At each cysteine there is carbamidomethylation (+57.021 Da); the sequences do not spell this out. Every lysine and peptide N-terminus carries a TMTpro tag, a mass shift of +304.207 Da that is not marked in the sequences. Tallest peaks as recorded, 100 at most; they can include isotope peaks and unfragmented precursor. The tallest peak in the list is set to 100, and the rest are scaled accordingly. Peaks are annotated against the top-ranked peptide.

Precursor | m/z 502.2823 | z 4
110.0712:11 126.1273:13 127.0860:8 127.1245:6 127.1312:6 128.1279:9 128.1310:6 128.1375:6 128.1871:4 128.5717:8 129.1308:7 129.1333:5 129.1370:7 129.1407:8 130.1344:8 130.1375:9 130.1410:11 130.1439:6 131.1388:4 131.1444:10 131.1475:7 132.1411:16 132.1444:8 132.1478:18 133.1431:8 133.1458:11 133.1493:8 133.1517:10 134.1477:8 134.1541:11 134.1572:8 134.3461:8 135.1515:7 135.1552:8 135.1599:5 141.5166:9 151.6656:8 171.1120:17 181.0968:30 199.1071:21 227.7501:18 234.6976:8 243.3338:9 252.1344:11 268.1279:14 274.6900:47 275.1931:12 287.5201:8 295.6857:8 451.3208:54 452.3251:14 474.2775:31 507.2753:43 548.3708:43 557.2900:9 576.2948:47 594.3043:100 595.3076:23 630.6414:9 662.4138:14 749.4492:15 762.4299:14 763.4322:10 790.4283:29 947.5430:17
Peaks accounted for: y(1) at 451.3208 | y(2) at 548.3708 | y(2)++ at 274.6900 | y(4) at 662.4138 | y(5) at 749.4492 | y(7) at 947.5430 | y(7)++ at 474.2775 | b(2) at 507.2753 | b(3) at 594.3043 | b(5) at 790.4283 | b(3)-H2O at 576.2948 | a(5) at 762.4299 | internal PT-CO at 171.1120 | internal PT-H2O at 181.0968 | internal PT at 199.1071 | tag reporter at 126.1273 | tag reporter at 127.1245 | tag reporter at 127.1312 | tag reporter at 128.1279 | tag reporter at 128.1310 | tag reporter at 128.1375 | tag reporter at 129.1308 | tag reporter at 129.1333 | tag reporter at 129.1370 | tag reporter at 129.1407 | tag reporter at 130.1344 | tag reporter at 130.1375 | tag reporter at 130.1410 | tag reporter at 130.1439 | tag reporter at 131.1388 | tag reporter at 131.1444 | tag reporter at 131.1475 | tag reporter at 132.1411 | tag reporter at 132.1444 | tag reporter at 132.1478 | tag reporter at 133.1431 | tag reporter at 133.1458 | tag reporter at 133.1493 | tag reporter at 133.1517 | tag reporter at 134.1477 | tag reporter at 134.1541 | tag reporter at 134.1572 | tag reporter at 135.1515 | tag reporter at 135.1552 | tag reporter at 135.1599 | y(2)++ isotope at 275.1931 | y(1) isotope at 452.3251 | b(3) isotope at 595.3076 | a(5) isotope at 763.4322
Possible peptides:
1) SDSPVPTAPTSGGPK [secure, 99%]
Elemental formula: C75[13C]14H146N18[15N]4O29; Theoretical neutral mass: 2005.0977 Da; Cleavages seen: 8 of 14; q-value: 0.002; Source protein: N(6)-adenosine-methyltransferase catalytic subunit METTL3 (METTL3, Q86U44)

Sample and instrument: Sample species: Homo sapiens. Sample conditions: material: cells. Protease used: trypsin. MS2 fragmentation method: HCD.